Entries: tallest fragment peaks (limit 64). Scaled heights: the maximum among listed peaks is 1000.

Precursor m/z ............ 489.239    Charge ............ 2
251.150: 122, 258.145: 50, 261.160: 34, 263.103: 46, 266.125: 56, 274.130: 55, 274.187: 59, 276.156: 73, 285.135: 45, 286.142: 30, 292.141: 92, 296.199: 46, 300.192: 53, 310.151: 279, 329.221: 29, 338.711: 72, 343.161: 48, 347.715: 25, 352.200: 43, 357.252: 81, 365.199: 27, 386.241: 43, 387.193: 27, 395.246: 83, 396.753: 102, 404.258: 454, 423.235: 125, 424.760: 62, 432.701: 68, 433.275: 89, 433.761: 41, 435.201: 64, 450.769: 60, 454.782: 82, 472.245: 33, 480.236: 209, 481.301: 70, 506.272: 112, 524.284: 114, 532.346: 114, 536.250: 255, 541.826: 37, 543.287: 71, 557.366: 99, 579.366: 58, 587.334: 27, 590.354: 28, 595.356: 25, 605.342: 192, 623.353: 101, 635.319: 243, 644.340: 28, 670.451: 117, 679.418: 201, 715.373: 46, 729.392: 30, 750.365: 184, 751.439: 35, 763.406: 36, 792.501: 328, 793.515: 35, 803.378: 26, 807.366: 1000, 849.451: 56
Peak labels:
435.201,y3 +MER
536.250,y4 +T
635.319,y5 +V
807.366,y7 +GD
343.161,b4
480.236,precursor-H2O(2+)
286.142,int. IGD
Peptide call: GIGDVTMER
Reliability: near certain
PTMs: none
Formula: C39H68N12O15S
Monoisotopic mass: 976.4648 Da
Explained intensity: 28%
Protein match: DNA 3'-5' helicase (MXAN_1992, Q1DAU6)
Precursor neutral mass: 976.463 Da
Residues the ladder does not order: G1-I2, G3-D4, M7-R9

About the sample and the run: organism=Myxococcus xanthus DK 1622. The sample: strain: DK1622 background; material: cells. For digestion, trypsin was used. Fragmentation: HCD; instrument: Orbitrap Exploris 480.